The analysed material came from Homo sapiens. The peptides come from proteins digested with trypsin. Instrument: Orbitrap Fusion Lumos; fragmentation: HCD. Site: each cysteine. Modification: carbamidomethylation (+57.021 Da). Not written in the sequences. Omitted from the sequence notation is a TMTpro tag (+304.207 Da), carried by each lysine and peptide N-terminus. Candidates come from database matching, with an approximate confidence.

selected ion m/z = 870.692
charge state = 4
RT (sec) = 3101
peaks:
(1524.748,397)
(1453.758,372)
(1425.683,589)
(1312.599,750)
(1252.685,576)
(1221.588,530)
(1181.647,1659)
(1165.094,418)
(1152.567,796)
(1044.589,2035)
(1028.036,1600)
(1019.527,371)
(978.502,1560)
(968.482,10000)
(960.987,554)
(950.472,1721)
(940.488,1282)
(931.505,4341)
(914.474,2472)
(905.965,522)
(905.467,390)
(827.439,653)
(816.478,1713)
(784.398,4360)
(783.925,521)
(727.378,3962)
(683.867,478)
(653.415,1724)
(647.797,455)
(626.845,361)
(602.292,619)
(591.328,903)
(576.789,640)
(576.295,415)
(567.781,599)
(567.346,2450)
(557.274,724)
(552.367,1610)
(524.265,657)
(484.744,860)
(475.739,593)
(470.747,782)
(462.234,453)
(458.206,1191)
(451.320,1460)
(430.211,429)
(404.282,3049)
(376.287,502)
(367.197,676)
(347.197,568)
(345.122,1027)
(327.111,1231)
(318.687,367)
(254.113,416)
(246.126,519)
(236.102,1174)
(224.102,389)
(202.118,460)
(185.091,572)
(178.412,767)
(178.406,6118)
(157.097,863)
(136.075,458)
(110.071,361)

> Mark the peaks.
y1 (451.32), y2 (552.37), y3 (653.42), y4 (816.48), y5 (931.51), y6 (1044.59), y7 (1181.65), y7^2 (591.33), y8 (1252.69), y8^2 (626.85), y9^2 (683.87), y10 (1453.76), y11^2 (783.93), y12^2 (827.44), y14^2 (914.47), y15^2 (978.50), y16^2 (1028.04), b1 (404.28), b2 (567.35), b3 (727.38), b4 (784.40), b6 (968.48), b8 (1152.57), b9 (1312.60), b10 (1425.68), b11 (1524.75), y14-H2O^2 (905.47), y14-NH3^2 (905.97), y16-NH3^2 (1019.53), b6-H2O (950.47), a1 (376.29), a6 (940.49), int. PS-CO (157.10), int. PS (185.09), int. PSC-H2O (327.11), int. PSC (345.12), int. PSCL (458.21), int. PSCLV (557.27), immonium H (110.07), immonium Y (136.08)

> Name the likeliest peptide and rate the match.
VYCGPSPSCLVQSSSLSNAHIDYTTK, 0.99

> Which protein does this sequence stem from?
Host cell factor 1 (HCFC1, P51610), residues 1951 to 1976.